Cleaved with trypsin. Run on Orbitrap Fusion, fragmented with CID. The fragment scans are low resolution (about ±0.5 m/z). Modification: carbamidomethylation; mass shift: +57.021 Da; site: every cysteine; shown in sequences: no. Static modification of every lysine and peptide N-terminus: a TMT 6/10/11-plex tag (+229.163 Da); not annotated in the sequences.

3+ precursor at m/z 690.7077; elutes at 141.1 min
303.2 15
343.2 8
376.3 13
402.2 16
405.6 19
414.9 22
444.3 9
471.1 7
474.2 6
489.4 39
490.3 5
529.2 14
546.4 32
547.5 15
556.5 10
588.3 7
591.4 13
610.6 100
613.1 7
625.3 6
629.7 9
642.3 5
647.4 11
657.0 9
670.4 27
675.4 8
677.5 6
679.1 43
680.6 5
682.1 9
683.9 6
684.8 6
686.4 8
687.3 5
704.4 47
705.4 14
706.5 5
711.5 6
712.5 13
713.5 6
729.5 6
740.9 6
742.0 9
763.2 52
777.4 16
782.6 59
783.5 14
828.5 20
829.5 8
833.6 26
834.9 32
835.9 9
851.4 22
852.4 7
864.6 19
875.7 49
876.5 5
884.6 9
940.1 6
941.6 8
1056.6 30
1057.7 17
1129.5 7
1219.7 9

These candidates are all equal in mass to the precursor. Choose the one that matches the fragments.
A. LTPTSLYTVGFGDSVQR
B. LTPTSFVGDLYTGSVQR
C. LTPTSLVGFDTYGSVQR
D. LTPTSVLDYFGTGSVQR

(D)
For the b and y ions, the match counts are 8 for A, 12 for B, 12 for C and 17 for D.

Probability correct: 0.99
Peak identities: 303.2 y2, 402.2 y3, 489.4 y4, 546.4 y5, 647.4 y6, 704.4 y7, 851.4 y8, 1129.5 y10, 864.6 y16++, 343.2 b1, 444.3 b2, 642.3 b4, 729.5 b5, 828.5 b6, 414.9 b6++, 941.6 b7, 1056.6 b8, 1219.7 b9, 610.6 b9++, 683.9 b10++, 712.5 b11++, 763.2 b12++, 834.9 b14++, 884.6 b15++, 686.4 y7-H2O, 711.5 b5-H2O, 782.6 b13-H2O++, 875.7 b15-H2O++, 490.3 y4 M+1, 547.5 y5 M+1, 705.4 y7 M+1, 829.5 b6 M+1, 852.4 y8 M+1, 1057.7 b8 M+1